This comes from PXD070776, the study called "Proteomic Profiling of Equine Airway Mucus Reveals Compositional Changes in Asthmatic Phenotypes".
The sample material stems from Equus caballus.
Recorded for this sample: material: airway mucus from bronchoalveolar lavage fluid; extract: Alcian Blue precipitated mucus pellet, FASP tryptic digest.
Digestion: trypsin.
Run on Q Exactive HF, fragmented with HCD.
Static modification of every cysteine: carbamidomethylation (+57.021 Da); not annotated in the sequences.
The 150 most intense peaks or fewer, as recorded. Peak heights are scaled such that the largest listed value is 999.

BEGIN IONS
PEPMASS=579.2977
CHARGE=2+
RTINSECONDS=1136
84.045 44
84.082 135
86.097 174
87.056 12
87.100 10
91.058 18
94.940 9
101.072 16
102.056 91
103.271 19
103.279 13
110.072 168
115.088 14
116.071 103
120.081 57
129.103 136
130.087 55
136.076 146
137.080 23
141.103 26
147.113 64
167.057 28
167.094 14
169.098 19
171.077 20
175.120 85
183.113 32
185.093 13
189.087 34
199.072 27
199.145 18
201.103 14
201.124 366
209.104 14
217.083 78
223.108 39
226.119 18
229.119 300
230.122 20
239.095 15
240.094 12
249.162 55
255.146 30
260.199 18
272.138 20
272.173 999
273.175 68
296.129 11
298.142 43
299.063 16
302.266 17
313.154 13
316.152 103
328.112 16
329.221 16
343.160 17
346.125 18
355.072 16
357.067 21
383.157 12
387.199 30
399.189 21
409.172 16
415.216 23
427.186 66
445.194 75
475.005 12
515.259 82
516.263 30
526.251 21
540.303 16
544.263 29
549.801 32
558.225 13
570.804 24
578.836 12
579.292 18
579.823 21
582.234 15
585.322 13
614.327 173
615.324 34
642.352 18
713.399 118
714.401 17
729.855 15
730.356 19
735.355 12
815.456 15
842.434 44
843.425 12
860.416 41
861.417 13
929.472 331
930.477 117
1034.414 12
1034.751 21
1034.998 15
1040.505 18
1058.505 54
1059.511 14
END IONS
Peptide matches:
1) VESEVVQDPR [firm]
Mods: none; Mass error: +7.3 ppm; Share of listed intensity explained: 62%; Bonds covered: 8 of 9; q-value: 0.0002; Neutral mass: 1156.581 Da; Order not shown by the fragments: V1-E2
Peak annotations: {"175.120": "y1", "272.173": "y2", "387.199": "y3", "515.259": "y4", "614.327": "y5", "713.399": "y6", "842.434": "y7", "929.472": "y8", "229.119": "b2", "316.152": "b3", "445.194": "b4", "544.263": "b5", "255.146": "y2-NH3", "1040.505": "y9-H2O", "298.142": "b3-H2O", "427.186": "b4-H2O", "526.251": "b5-H2O", "201.124": "a2", "579.292": "precursor++", "189.087": "internal ES-CO", "199.072": "internal ES-H2O", "199.145": "internal VV", "217.083": "internal ES", "328.112": "internal ESE-H2O", "343.160": "internal VQD", "346.125": "internal ESE", "84.045": "Imm-E-H2O", "101.072": "Imm-Q", "102.056": "Imm-E", "230.122": "b2 iso1", "273.175": "y2 iso1", "516.263": "y4 iso1", "714.401": "y6 iso1", "930.477": "y8 iso1"}